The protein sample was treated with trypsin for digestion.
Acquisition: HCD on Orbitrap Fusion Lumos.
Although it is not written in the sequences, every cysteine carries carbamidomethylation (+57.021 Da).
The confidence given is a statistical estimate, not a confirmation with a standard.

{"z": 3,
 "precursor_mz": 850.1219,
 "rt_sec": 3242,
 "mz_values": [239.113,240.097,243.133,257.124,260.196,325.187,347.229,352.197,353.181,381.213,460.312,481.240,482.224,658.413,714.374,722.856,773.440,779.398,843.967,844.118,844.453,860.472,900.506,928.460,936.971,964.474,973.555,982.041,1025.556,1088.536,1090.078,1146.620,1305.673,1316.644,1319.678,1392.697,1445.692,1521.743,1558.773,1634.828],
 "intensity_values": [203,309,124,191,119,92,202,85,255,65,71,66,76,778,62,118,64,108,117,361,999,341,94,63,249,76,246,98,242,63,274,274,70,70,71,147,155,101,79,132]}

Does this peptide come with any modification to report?
Modifications to report: none.

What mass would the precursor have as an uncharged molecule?
It comes to 2547.344 Da, via (m/z − 1.00728) × 3.

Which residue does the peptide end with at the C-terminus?
Lysine (K)

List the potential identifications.
QQLESYISRVEEIISDPTLSLK
Posterior probability: 99%
Competing matches: none in contention

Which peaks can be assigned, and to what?
239.11 (b2-H2O+), 240.10 (b2-NH3+), 243.13 (int LE), 257.12 (b2+), 260.20 (y2+), 347.23 (y3+), 352.20 (b3-H2O+), 353.18 (b3-NH3+), 460.31 (y4+), 481.24 (b4-H2O+), 482.22 (b4-NH3+), 658.41 (y6+), 722.86 (b12-H2O++), 773.44 (y7+), 779.40 (b13-H2O++), 843.97 (y15++), 844.12 (precursor-H2O+++), 844.45 (precursor-NH3+++), 860.47 (y8+), 900.51 (y16++), 936.97 (b16-H2O++), 973.56 (y9+), 982.04 (y17++), 1025.56 (y18++), 1088.54 (b9-NH3+), 1090.08 (y19++), 1146.62 (y20++), 1316.64 (b11-NH3+), 1445.69 (b12-NH3+), 1558.77 (b13-NH3+)

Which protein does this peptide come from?
Ribosome-associated molecular chaperone SSB1 (SSB1, G0SCU5, Chaetomium thermophilum), residues 545 to 566.

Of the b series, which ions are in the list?
b2.

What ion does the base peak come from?
The signal at m/z 844.453 is annotated precursor-NH3+++: the whole peptide after loss of ammonia.